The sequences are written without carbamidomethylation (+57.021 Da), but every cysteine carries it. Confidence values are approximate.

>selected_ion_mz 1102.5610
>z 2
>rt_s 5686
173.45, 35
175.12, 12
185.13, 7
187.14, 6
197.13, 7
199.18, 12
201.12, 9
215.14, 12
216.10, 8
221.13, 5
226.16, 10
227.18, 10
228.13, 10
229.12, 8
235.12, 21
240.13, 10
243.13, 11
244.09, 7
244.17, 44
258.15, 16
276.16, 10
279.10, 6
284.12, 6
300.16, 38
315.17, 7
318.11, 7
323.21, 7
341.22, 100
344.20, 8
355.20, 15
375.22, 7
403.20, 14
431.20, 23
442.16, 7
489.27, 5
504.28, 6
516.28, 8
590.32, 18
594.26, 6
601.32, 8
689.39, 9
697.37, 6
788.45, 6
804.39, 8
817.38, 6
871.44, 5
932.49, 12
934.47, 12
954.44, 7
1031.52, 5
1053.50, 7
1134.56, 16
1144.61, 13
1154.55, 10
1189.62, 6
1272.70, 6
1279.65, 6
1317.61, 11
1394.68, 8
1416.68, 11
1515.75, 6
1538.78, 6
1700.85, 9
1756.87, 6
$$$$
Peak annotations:
ion	m/z
y2 +EK	276.16
y3 +V	375.22
y4 +N	489.27
y5 +T	590.32
y6 +V	689.39
y7 +V	788.45
y12	1279.65
y13 +D	1394.68
y16²⁺ +PHI	871.44
b2 +LT	215.14
b6	697.37
b11	1154.55
b12 +Y	1317.61
b13 +V	1416.68
b14 +V	1515.75
y2-H2O	258.15
b2-H2O	197.13
b3-H2O	344.20
a2	187.14
VTN internal	315.17
Peptide call: LTFTPHIDGGDYVVVTNVEK [50%]; else ITFTPHIDGGDYVVVTNVEK [50%]
I/L variants: identical fragment masses.

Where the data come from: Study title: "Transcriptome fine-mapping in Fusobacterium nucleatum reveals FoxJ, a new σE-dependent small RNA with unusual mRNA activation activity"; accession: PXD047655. The sample under study is from Fusobacterium nucleatum subsp. nucleatum ATCC 23726. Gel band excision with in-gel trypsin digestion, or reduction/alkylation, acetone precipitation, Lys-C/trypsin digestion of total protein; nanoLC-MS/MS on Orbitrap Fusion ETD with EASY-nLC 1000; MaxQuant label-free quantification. Recorded for this sample: strain: ATCC 23726; material: cells; genome: NZ_CP028109.1. Protease for the digest: trypsin. Fragmentation was carried out by HCD, with Orbitrap Fusion as the instrument.